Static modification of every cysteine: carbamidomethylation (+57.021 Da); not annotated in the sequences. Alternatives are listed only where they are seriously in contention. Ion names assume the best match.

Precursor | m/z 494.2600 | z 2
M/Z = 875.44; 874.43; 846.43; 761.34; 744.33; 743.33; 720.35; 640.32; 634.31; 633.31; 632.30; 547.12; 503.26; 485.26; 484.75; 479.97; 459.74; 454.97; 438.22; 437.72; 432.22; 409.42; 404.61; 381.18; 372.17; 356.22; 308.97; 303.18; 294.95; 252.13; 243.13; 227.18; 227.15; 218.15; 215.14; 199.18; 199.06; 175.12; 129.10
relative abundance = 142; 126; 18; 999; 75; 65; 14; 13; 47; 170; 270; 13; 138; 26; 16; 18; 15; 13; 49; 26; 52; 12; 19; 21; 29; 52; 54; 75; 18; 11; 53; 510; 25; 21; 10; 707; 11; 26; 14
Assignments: 175.12 [y1 +R], 303.18 [y2 +Q], 432.22 [y3 +E], 503.26 [y4 +A], 252.13 [y4++], 632.30 [y5 +E], 761.34 [y6 +Q(deam)], 381.18 [y6++], 874.43 [y7 +L], 437.72 [y7++], 227.18 [b2 +LL], 356.22 [b3 +Q(deam)], 485.26 [b4 +E], 743.33 [y6-H2O], 372.17 [y6-H2O++], 199.18 [a2], 215.14 [int. LQ(deam)-CO], 243.13 [int. LQ(deam)]
Likeliest peptide: LLQ(deam)EAEQR [almost certain, 99%]
Mods: deamidation on Q3
Theoretical neutral mass: 986.5033 Da
Protein: Conserved oligomeric Golgi complex subunit 4 (COG4, Q9H9E3)
Protein positions: 187-194
Precursor neutral mass: 986.505 Da
Order taken from the database: none

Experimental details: The sample is from Homo sapiens. Digestion of the proteins employed trypsin. The data were collected using HCD fragmentation.